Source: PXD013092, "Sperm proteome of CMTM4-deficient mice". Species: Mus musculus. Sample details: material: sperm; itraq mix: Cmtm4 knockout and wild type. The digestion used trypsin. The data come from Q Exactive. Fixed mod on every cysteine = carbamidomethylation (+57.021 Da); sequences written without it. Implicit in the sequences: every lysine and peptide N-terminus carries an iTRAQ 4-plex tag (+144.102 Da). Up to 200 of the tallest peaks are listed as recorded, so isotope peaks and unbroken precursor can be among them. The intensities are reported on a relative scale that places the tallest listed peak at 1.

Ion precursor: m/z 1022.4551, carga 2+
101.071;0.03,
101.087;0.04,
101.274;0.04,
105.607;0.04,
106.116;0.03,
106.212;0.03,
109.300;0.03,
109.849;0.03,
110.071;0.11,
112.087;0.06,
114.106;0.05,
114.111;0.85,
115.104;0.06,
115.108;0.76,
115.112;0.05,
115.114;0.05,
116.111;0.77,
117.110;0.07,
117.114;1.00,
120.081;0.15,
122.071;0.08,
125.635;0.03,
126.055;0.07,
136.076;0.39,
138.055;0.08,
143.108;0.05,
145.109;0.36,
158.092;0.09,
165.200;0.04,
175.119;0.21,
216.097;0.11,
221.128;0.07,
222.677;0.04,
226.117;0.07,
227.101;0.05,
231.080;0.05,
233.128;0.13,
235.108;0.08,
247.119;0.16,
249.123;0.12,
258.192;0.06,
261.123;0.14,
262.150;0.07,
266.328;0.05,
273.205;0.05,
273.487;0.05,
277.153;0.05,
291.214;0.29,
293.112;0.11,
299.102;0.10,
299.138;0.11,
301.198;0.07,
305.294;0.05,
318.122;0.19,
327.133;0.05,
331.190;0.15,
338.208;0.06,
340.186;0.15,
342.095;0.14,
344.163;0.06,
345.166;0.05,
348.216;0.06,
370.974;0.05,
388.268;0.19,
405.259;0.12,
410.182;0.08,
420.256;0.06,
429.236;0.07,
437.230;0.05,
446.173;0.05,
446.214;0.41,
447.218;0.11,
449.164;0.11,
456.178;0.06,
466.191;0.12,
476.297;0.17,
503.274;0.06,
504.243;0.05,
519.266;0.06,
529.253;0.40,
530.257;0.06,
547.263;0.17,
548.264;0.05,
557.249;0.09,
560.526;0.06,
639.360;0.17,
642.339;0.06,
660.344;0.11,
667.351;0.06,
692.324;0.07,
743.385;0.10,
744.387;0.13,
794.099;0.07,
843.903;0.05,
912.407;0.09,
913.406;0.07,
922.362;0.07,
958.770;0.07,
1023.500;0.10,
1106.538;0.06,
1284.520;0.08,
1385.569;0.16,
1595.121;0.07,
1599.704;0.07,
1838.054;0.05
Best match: WDTLTFSQYYEMCR
Match confidence: very likely, 90%
Modifications: only the fixed ones
Calculated mass: 2042.8988 Da
Matched intensity: 55%
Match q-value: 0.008
Protein: Long-chain-fatty-acid--CoA ligase ACSBG2 (Acsbg2, Q2XU92)
Residues: 74-87
Organism: Mus musculus
Observed mass: 2042.896 Da
Fragment ions:
| m/z | ion |
|---|---|
| 101.071 | immonium Q |
| 112.087 | immonium R-NH3 |
| 114.106 | reporter |
| 114.111 | reporter |
| 115.104 | reporter |
| 115.108 | reporter |
| 115.112 | reporter |
| 115.114 | reporter |
| 116.111 | reporter |
| 117.110 | reporter |
| 117.114 | reporter |
| 120.081 | immonium F |
| 136.076 | immonium Y |
| 145.109 | intact tag |
| 158.092 | y1-NH3 |
| 175.119 | y1 |
| 318.122 | y2-NH3 |
| 331.190 | b1 |
| 446.214 | b2 |
| 447.218 | b2 isotope |
| 449.164 | y3-NH3 |
| 456.178 | int(YYE) |
| 466.191 | y3 |
| 519.266 | a3 |
| 529.253 | b3-H2O |
| 530.257 | b3-H2O isotope |
| 547.263 | b3 |
| 548.264 | b3 isotope |
| 642.339 | b4-H2O |
| 660.344 | b4 |
| 743.385 | b5-H2O |
| 1106.538 | b8-NH3 |